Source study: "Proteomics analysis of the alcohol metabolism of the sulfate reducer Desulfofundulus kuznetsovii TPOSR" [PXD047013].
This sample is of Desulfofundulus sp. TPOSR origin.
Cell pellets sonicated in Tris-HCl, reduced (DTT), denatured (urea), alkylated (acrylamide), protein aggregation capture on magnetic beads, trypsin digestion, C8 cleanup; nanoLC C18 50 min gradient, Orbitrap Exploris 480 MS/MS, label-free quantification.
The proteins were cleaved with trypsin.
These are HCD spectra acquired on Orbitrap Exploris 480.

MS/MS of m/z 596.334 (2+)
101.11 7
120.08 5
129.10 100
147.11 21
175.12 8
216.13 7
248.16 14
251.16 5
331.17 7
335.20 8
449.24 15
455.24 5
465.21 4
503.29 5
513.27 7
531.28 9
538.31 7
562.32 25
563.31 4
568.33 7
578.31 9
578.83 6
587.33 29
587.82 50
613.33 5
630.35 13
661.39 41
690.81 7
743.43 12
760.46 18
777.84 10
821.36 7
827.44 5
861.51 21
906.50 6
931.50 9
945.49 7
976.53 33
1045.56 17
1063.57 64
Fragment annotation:
ion	m/z
y1 +K	147.11
y2 +T	248.16
y3 +S	335.20
y4 +N	449.24
y5 +L	562.32
y6 +V	661.39
y7 +V	760.46
y8 +T	861.51
y9 +D	976.53
y10 +S	1063.57
b2 +KS	216.13
b3 +D	331.17
b5 +TV	531.28
b6 +V	630.35
b7 +L	743.43
b10 +NST	1045.56
y1-H2O	129.10
b5-H2O	513.27
b6-NH3	613.33
a1	101.11
a5	503.29
precursor-H2O²⁺	587.33
precursor-NH3²⁺	587.82
Peptide candidates: {"KSDTVVLNSTK": "99%"}
Modifications: none
Formula: C50H90N14O19
Monoisotopic mass: 1190.6507 Da
Matched intensity: 83%
Bond coverage: 10 of 10
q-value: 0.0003
Precursor neutral mass: 1190.653 Da
Residues whose order the peaks leave open: none